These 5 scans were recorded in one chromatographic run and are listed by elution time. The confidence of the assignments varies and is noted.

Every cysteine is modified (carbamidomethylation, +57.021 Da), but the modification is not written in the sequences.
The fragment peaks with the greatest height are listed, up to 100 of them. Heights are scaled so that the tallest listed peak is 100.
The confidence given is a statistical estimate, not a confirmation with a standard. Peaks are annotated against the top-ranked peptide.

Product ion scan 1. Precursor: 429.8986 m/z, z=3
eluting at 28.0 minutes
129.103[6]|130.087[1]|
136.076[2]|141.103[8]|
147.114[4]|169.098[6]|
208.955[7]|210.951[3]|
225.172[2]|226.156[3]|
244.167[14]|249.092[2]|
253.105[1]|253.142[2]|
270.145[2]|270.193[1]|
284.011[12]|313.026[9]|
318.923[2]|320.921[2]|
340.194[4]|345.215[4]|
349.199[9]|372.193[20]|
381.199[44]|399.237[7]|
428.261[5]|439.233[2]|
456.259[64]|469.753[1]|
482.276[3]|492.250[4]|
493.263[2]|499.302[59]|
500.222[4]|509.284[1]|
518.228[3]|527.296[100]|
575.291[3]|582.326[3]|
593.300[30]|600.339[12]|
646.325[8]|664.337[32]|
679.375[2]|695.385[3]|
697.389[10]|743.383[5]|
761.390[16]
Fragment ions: 147.114 y1 +K, 244.167 y2 +P, 345.215 y3 +T, 492.250 y4 +M[Oxidation], 593.300 y5 +T, 664.337 y6 +A, 761.390 y7 +P, 381.199 y7 2+, 270.193 b2 +RL, 399.237 b3 +E, 456.259 b4 +G, 527.296 b5 +A, 695.385 b7 +PA, 129.103 y1-H2O, 130.087 y1-NH3, 226.156 y2-H2O, 575.291 y5-H2O, 600.339 y6-CH4SO, 646.325 y6-H2O, 697.389 y7-CH4SO, 743.383 y7-H2O, 349.199 y7-CH4SO 2+, 372.193 y7-H2O 2+, 439.233 b4-NH3, 509.284 b5-H2O, 428.261 a4, 499.302 a5, 141.103 internal AP-CO, 169.098 internal AP, 249.092 internal TM[Oxidation], 270.145 internal PAT, 518.228 internal PATM[Oxidation]T
Putative peptide: RLEGAPATM[Oxidation]TPK
Probability correct: 99%

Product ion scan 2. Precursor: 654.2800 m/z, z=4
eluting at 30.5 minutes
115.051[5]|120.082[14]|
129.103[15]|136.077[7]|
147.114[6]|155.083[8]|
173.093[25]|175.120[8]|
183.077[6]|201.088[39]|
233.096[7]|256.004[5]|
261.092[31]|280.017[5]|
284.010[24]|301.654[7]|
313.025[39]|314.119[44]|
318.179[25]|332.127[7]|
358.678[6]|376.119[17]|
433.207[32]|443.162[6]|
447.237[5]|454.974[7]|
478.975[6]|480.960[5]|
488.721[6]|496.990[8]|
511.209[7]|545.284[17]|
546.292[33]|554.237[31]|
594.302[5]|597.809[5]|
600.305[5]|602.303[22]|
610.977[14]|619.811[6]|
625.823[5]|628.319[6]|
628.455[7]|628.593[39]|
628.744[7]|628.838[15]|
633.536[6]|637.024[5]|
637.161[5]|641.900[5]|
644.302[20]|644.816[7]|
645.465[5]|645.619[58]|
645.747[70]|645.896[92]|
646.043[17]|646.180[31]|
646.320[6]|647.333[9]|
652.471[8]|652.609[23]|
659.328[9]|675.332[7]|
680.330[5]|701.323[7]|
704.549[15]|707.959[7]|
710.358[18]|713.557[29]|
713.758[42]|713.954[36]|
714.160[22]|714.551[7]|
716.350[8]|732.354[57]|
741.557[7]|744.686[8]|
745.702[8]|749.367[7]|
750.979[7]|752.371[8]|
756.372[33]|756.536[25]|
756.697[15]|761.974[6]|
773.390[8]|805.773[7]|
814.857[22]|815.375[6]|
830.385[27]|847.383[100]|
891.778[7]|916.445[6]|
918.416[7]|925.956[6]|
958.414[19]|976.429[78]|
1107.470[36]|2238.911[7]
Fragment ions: 147.114 y1 +K, 318.179 y3 +GN, 433.207 y4 +D, 546.292 y5 +I, 675.332 y6 +E, 732.354 y7 +G, 847.383 y8 +D, 976.429 y9 +E, 488.721 y9 2+, 1107.470 y10 +M, 554.237 y10 2+, 129.103 y1-H2O, 958.414 y9-H2O, 314.119 internal EAM-H2O, 332.127 internal EAM, 376.119 internal MED, 120.082 F immonium
Putative peptide: DFN[Deamidated]SEEDAKAAKEAMEDGEIDGNK
Probability correct: 70%
Could also be: DFNSEEDAKAAKEAMEDGEIDGNK at M+1 - 20%

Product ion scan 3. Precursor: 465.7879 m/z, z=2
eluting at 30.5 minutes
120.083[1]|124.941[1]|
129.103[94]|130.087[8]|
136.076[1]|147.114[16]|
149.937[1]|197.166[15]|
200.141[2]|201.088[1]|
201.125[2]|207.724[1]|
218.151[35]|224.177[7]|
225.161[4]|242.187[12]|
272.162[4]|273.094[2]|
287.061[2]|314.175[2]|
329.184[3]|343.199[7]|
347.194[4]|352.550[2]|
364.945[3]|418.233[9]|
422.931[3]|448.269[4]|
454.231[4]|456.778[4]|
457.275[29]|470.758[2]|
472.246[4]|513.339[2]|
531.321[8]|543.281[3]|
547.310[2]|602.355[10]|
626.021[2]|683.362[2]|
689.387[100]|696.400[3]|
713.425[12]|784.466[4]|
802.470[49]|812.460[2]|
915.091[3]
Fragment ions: 147.114 y1 +K, 218.151 y2 +A, 347.194 y3 +E, 418.233 y4 +A, 531.321 y5 +L, 602.355 y6 +A, 689.387 y7 +S, 802.470 y8 +L, 242.187 b2 +KL, 513.339 b5 +SAL, 713.425 b7 +AE, 784.466 b8 +A, 129.103 y1-H2O, 130.087 y1-NH3, 200.141 y2-H2O, 201.125 y2-NH3, 329.184 y3-H2O, 224.177 b2-H2O, 225.161 b2-NH3, 696.400 b7-NH3, 456.778 p-H2O 2+, 457.275 p-NH3 2+, 201.088 internal AE, 272.162 internal LSA, 314.175 internal LAE, 343.199 internal SALA
Putative peptide: KLSALAEAK
Probability correct: 99%

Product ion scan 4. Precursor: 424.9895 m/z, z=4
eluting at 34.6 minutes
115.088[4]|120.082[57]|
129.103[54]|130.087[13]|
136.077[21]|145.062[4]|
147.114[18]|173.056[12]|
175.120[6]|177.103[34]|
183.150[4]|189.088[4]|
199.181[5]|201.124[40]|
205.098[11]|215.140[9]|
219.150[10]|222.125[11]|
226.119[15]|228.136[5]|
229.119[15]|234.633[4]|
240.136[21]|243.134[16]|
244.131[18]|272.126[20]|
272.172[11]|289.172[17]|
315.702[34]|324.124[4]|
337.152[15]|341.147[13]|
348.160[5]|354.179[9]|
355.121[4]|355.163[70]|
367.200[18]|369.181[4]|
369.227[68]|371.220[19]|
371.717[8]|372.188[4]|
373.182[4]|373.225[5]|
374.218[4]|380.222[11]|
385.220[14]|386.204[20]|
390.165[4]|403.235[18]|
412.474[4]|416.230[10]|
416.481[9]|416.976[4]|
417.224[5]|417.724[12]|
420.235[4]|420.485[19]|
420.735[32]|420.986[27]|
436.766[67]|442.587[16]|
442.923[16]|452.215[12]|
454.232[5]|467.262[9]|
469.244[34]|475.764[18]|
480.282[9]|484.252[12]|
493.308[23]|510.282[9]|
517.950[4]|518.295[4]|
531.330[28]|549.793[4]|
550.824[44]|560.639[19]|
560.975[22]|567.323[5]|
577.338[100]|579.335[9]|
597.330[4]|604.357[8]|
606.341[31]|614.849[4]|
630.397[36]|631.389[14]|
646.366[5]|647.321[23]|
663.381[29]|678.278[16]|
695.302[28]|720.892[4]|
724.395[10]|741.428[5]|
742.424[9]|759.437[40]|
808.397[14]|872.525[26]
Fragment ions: 403.235 y3 +ERV, 531.330 y4 +K, 630.397 y5 +V, 315.702 y5 2+, 759.437 y6 +E, 380.222 y6 2+, 872.525 y7 +L, 436.766 y7 2+, 493.308 y8 2+ +I, 550.824 y9 2+ +D, 614.849 y10 2+ +Q, 663.381 y11 2+ +P, 442.587 y11 3+, 720.892 y12 2+ +D, 372.188 b3 +QKD, 469.244 b4 +P, 385.220 y3-H2O, 386.204 y3-NH3, 741.428 y6-H2O, 742.424 y6-NH3, 371.220 y6-H2O 2+, 606.341 y10-NH3 2+, 240.136 b2-NH3, 120.082 b2-H2O 2+, 354.179 b3-H2O, 355.163 b3-NH3, 452.215 b4-NH3, 226.119 b4-H2O 2+, 695.302 b6-NH3, 348.160 b6-NH3 2+, 808.397 b7-NH3, 420.485 p-H2O 4+, 420.735 p-NH3 4+, 201.124 internal DI-CO, 215.140 internal LE-CO, 229.119 internal DI, 243.134 internal LE, 244.131 internal KD, 341.147 internal DPQ, 454.232 internal PQDI, 420.986 p-NH3 4+ iso1, 442.923 y11 3+ iso1
Putative peptide: QKDPQDILEVKERV
Probability correct: 99%

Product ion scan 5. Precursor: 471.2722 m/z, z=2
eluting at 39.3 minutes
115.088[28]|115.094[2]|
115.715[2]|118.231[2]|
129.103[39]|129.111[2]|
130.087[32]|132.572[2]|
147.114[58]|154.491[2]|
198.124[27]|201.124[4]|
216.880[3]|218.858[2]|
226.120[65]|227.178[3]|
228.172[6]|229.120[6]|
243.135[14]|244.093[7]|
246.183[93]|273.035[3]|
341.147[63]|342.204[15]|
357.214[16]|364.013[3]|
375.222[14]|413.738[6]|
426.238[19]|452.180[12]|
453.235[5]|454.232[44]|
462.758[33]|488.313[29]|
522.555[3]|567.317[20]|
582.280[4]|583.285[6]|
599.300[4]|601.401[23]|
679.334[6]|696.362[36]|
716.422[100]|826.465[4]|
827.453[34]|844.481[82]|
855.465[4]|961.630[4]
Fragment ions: 147.114 y1 +K, 246.183 y2 +V, 375.222 y3 +E, 488.313 y4 +L, 601.401 y5 +I, 716.422 y6 +D, 844.481 y7 +Q, 226.120 b2 +PQ, 341.147 b3 +D, 454.232 b4 +I, 567.317 b5 +L, 696.362 b6 +E, 129.103 y1-H2O, 130.087 y1-NH3, 228.172 y2-H2O, 357.214 y3-H2O, 826.465 y7-H2O, 827.453 y7-NH3, 413.738 y7-H2O 2+, 679.334 b6-NH3, 198.124 a2, 426.238 a4, 462.758 p-NH3 2+, 201.124 internal DI-CO, 227.178 internal IL, 229.120 internal DI, 243.135 internal LE, 244.093 internal QD, 342.204 internal DIL
Putative peptide: PQDILEVK
Probability correct: 99%

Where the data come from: Origin (species): Homo sapiens. The fragments were produced by HCD.